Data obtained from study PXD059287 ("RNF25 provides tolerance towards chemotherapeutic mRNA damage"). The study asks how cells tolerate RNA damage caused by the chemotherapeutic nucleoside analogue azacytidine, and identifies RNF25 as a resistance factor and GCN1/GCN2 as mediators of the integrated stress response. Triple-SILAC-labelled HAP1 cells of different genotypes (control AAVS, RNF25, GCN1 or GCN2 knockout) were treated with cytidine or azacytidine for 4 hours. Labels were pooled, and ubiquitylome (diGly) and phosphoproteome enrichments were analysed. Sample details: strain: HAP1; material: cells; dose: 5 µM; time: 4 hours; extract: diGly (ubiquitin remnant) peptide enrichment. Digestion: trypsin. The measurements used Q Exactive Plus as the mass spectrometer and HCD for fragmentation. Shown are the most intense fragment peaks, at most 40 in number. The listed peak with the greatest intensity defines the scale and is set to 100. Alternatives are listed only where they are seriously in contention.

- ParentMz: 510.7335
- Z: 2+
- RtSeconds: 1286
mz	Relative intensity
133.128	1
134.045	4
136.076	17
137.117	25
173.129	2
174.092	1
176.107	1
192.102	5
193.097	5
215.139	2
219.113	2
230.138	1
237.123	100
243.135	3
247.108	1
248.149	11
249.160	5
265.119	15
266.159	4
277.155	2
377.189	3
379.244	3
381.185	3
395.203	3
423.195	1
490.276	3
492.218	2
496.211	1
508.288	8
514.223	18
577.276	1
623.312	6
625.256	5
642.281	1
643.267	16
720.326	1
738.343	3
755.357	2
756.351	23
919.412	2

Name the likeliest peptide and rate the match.
TYIEK[Label:13C(6)15N(2)]EDD
Posterior probability: 99%

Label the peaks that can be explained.
134.045: y1
136.076: immonium Y
215.139: internal IE-CO
237.123: a2
243.135: internal IE
247.108: b2-H2O
248.149: internal EK[Label:13C(6)15N(2)]-H2O
249.160: internal YI-CO
265.119: b2
266.159: internal EK[Label:13C(6)15N(2)]
277.155: internal YI
377.189: internal EK[Label:13C(6)15N(2)]E-H2O
379.244: internal IEK[Label:13C(6)15N(2)]
381.185: internal K[Label:13C(6)15N(2)]ED
395.203: internal EK[Label:13C(6)15N(2)]E
496.211: y4-H2O
508.288: internal IEK[Label:13C(6)15N(2)]E
514.223: y4
625.256: y5-H2O
643.267: y5
738.343: y6-H2O
756.351: y6
919.412: y7

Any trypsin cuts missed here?
No missed sites.

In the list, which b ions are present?
b2.